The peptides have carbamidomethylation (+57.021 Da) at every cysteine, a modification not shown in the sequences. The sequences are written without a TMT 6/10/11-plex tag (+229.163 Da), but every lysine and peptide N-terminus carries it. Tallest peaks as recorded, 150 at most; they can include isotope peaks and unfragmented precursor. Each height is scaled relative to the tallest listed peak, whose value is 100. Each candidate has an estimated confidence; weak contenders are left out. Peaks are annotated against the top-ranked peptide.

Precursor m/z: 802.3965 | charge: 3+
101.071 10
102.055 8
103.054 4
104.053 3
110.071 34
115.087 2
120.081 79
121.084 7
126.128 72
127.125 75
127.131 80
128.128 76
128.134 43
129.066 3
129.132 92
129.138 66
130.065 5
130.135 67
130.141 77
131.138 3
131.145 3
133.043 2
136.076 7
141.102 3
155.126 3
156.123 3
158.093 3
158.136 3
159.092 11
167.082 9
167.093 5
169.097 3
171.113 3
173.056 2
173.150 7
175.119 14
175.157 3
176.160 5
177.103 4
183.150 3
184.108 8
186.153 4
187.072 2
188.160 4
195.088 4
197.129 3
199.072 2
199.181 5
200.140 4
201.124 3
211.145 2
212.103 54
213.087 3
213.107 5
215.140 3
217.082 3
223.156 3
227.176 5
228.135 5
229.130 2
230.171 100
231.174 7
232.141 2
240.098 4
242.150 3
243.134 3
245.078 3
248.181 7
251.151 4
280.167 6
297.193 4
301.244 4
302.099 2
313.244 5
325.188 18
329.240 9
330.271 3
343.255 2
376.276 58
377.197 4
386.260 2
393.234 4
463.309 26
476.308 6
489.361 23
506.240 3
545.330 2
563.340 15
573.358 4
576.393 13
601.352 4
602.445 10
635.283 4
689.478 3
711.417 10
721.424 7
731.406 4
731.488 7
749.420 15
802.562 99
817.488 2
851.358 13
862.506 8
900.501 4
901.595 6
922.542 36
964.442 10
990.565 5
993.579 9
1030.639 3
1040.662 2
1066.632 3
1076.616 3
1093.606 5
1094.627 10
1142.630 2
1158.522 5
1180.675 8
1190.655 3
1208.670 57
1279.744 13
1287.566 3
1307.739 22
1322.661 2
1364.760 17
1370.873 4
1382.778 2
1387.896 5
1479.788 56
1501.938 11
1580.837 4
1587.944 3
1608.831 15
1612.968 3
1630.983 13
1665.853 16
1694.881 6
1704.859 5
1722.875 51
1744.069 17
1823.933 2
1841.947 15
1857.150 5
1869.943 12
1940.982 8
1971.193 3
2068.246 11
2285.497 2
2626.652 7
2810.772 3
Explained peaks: 101.071 is immonium Q; 102.055 is immonium E; 104.053 is immonium M; 110.071 is immonium H; 120.081 is immonium F; 121.084 is immonium F iso1; 126.128 is tag reporter; 127.125 is tag reporter; 127.131 is tag reporter; 128.128 is tag reporter; 128.134 is tag reporter; 129.132 is tag reporter; 129.138 is tag reporter; 130.135 is tag reporter; 130.141 is tag reporter; 131.138 is tag reporter; 131.145 is tag reporter; 158.093 is y(1)-17; 159.092 is immonium W; 175.119 is y(1); 229.130 is y(2)-17; 230.171 is whole tag; 231.174 is whole tag iso1; 301.244 is a(1); 329.240 is b(1); 377.197 is y(3); 476.308 is b(2); 506.240 is y(4); 545.330 is b(3)-18; 563.340 is b(3); 635.283 is y(5); 721.424 is a(4); 731.406 is b(4)-18; 749.420 is b(4); 851.358 is y(7); 862.506 is b(5); 964.442 is y(8); 990.565 is b(6); 1158.522 is y(10); 1287.566 is y(11)
Assignment: VFSWLQQEGHLSEEEMAR (confident, 99%)
Modified residues: only the fixed ones
Chemical formula: C103[13C]4H162N27[15N]O33S
Theoretical neutral mass: 2404.1684 Da
Intensity explained: 51%
Cleavages seen: 14 of 17
From protein: Trifunctional purine biosynthetic protein adenosine-3 (GART, P22102)
Protein positions: 712-729
Measured neutral mass: 2404.168 Da
Stretches of unproven order: G9-H10, S12-E13, M16-A17

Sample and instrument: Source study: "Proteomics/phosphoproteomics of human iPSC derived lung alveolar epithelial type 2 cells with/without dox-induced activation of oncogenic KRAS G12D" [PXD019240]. Sampled organism(s): Homo sapiens. Digested with trypsin. Acquisition was done on Q Exactive HF-X. Processing: isotope clusters collapsed and converted to charge 1; other peaks left as measured.